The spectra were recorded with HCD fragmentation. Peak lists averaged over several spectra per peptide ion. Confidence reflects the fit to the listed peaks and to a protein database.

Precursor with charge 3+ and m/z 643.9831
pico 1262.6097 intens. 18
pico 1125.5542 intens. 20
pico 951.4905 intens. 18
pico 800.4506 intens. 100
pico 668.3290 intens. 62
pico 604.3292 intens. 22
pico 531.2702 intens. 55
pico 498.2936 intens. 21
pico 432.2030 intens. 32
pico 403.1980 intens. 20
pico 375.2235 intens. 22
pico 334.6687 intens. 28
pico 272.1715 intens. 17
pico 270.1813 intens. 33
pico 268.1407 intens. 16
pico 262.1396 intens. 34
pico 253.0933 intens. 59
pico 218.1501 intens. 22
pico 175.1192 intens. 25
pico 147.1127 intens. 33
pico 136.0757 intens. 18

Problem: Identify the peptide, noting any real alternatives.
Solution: Q(pyro)RLSPSLGESSHHVC(cam)PR
ID confidence: 0.99

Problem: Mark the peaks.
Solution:
668.3290	y5
531.2702	y4
432.2030	y3
334.6687	y5^2
175.1192	y1
403.1980	y6^2
1125.5542	b11
1262.6097	b12
951.4905	b9
272.1715	y2
268.1407	b2